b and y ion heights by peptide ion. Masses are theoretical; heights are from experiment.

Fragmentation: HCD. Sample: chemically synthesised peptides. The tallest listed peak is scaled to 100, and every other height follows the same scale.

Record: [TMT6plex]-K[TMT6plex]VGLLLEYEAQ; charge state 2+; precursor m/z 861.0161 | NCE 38
147.076 28 "y1"
218.114 22 "y2"
347.156 1 "y3"
485.347 74 "b5++"
510.219 1 "y4"
541.889 49 "b6++"
587.428 15 "b1"
606.410 100 "b7++"
686.497 6 "b2"
687.942 17 "b8++"
743.518 5 "b3"
752.463 16 "b9++"
787.982 2 "b10++"
856.602 12 "b4"
969.686 11 "b5"
1082.770 7 "b6"
1211.813 9 "b7"
1374.876 1 "b8"
1503.919 1 "b9"

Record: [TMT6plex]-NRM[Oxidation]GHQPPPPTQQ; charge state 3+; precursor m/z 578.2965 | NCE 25
147.076 44 "y1"
275.135 10 "y2"
421.219 13 "b5++"
485.248 32 "b6++"
533.774 13 "b7++"
582.301 15 "b8++"
630.827 11 "b9++"
729.877 68 "b11++"
764.394 7 "y7"
793.907 100 "b12++"
969.489 4 "b6"

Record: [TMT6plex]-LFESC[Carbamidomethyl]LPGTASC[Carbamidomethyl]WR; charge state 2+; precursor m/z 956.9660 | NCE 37
175.119 39 "y1"
343.254 96 "b1"
361.198 11 "y2"
490.323 37 "b2"
521.229 6 "y3"
608.261 11 "y4"
619.365 50 "b3"
679.298 11 "y5"
706.397 29 "b4"
780.346 5 "y6"
837.367 9 "y7"
866.428 69 "b5"
934.420 100 "y8"
979.512 63 "b6"
1047.504 18 "y9"
1076.565 2 "b7"
1133.586 6 "b8"
1207.535 17 "y10"
1234.634 6 "b9"
1294.567 43 "y11"
1305.671 4 "b10"
1392.703 4 "b11"
1423.609 23 "y12"
1570.678 37 "y13"

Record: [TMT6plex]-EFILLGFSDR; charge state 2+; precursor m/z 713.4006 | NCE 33
175.119 100 "y1"
290.146 4 "y2"
359.213 47 "b1"
377.178 5 "y3"
506.281 32 "b2"
524.246 4 "y4"
581.268 19 "y5"
619.365 38 "b3"
694.352 15 "y6"
732.449 49 "b4"
807.436 21 "y7"
845.533 28 "b5"
902.555 22 "b6"
920.520 14 "y8"
1049.623 8 "b7"
1067.588 23 "y9"
1136.655 4 "b8"
1251.682 19 "b9"

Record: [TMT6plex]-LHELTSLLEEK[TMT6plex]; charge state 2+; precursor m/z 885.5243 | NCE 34
343.254 100 "b1"
376.276 79 "y1"
480.313 50 "b2"
505.318 41 "y2"
609.356 66 "b3"
634.361 35 "y3"
714.401 38 "y10++"
722.440 45 "b4"
747.445 41 "y4"
823.488 14 "b5"
860.529 23 "y5"
910.520 27 "b6"
947.561 50 "y6"
1023.604 20 "b7"
1048.609 50 "y7"
1136.688 21 "b8"
1161.693 46 "y8"
1265.730 24 "b9"
1290.735 34 "y9"
1394.773 16 "b10"
1427.794 38 "y10"

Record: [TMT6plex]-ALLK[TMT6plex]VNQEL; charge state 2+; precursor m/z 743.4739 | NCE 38
132.102 5 "y1"
301.207 69 "b1"
389.203 3 "y3"
414.291 57 "b2"
442.820 71 "b4++"
492.355 48 "b5++"
527.375 48 "b3"
549.376 85 "b6++"
593.374 4 "y8++"
613.405 85 "b7++"
677.927 100 "b8++"
884.633 17 "b4"
959.572 27 "y6"
983.702 8 "b5"
1072.656 23 "y7"
1097.745 9 "b6"
1185.740 21 "y8"

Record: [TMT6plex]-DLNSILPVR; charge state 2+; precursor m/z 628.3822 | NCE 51
175.119 84 "y1"
274.187 4 "y2"
345.197 93 "b1"
371.240 27 "y3"
458.281 45 "b2"
484.324 8 "y4"
572.324 100 "b3"
597.408 2 "y5"
659.356 86 "b4"
684.440 4 "y6"
772.440 9 "b5"
798.483 2 "y7"
885.524 2 "b6"
911.567 9 "y8"

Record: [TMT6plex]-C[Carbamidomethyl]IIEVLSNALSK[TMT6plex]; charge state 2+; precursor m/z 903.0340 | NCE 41
376.276 28 "y1"
390.201 100 "b1"
463.308 37 "y2"
503.285 61 "b2"
576.392 18 "y3"
616.369 43 "b3"
647.429 13 "y4"
745.412 98 "b4"
761.472 10 "y5"
844.480 43 "b5"
848.504 21 "y6"
957.564 17 "b6"
961.588 16 "y7"
1044.596 6 "b7"
1060.656 7 "y8"
1158.639 5 "b8"
1189.699 7 "y9"
1229.676 5 "b9"
1302.783 5 "y10"
1342.760 2 "b10"
1415.867 2 "y11"

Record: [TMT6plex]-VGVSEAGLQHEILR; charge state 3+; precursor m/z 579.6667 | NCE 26
175.119 36 "y1"
288.203 9 "y2"
329.239 9 "b1"
334.198 45 "y5++"
398.227 9 "y6++"
401.287 18 "y3"
454.769 18 "y7++"
483.280 36 "y8++"
485.328 18 "b3"
518.799 64 "y9++"
530.330 45 "y4"
572.361 9 "b4"
604.335 27 "b10++"
667.389 100 "y5"
668.857 36 "b11++"
701.403 73 "b5"
704.881 9 "y13++"
725.399 36 "b12++"
772.440 27 "b6"
781.941 27 "b13++"
795.447 64 "y6"
829.462 100 "b7"
942.546 36 "b8"
965.553 27 "y8"
1070.604 27 "b9"